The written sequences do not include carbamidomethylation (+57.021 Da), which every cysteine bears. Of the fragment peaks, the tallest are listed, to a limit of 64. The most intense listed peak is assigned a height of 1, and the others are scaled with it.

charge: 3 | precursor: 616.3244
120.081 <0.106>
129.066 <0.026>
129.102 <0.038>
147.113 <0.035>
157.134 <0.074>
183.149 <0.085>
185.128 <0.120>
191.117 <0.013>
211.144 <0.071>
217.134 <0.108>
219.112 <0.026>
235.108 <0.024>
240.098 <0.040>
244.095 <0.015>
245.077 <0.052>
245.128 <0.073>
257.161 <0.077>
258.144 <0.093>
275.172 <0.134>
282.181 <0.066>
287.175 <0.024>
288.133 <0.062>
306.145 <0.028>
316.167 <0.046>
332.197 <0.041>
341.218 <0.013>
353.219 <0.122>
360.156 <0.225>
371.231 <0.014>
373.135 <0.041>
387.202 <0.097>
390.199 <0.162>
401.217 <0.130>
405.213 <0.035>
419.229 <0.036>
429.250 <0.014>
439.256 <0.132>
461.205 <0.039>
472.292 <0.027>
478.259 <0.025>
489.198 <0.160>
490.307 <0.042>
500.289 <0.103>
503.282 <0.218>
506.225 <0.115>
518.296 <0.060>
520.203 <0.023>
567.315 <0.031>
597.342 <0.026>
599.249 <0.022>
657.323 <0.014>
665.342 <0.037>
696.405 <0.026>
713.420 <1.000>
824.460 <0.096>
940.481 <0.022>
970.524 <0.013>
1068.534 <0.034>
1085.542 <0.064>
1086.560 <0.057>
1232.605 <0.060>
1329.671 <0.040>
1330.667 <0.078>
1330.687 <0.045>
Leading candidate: IAFSVPFDEQPIIDQK, probability 0.99
Monoisotopic mass: 1845.9513 Da; Mass error: +0.1 ppm; Bonds covered: 12 of 15; Protein's organism: Trichoplusia ni; Precursor neutral mass: 1845.951 Da; Residues whose order the peaks leave open: I1-A2, E9-Q10, P11-I12
Fragment assignments:
  147.11 y1
  275.17 y2
  390.20 y3
  503.28 y4
  713.42 y6
  970.52 y8
  1085.54 y9
  1232.61 y10
  1329.67 y11
  665.34 y11++
  185.13 b2
  332.20 b3
  419.23 b4
  518.30 b5
  129.10 y1-H2O
  257.16 y2-H2O
  258.14 y2-NH3
  824.46 y7-NH3
  401.22 b4-H2O
  500.29 b5-H2O
  597.34 b6-H2O
  157.13 a2
  183.15 int(PI-CO)
  191.12 int(AF-CO)
  211.14 int(PI)
  217.13 int(PF-CO)
  219.11 int(AF)
  235.11 int(FS)
  244.10 int(DQ)
  245.08 int(DE)
  245.13 int(PF)
  288.13 int(AFS-H2O)
  306.15 int(AFS)
  360.16 int(PFD)
  373.14 int(DEQ)
  405.21 int(AFSV)
  439.26 int(PIID)
  489.20 int(PFDE)
  520.20 int(FDEQ)
  567.32 int(PIIDQ)
  120.08 immonium F

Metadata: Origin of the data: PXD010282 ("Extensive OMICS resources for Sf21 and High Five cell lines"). The study's record names Spodoptera frugiperda and Trichoplusia ni. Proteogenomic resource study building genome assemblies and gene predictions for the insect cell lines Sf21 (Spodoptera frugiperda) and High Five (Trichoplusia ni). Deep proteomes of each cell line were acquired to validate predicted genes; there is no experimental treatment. Sample conditions: strain: High Five; material: cells; extract: tryptic peptides, high pH reversed-phase prefractionated; method: MaxQuant Andromeda peak list, HCD FTMS. enzyme=trypsin. Charge deconvolution was applied to those fragments whose charge was readable.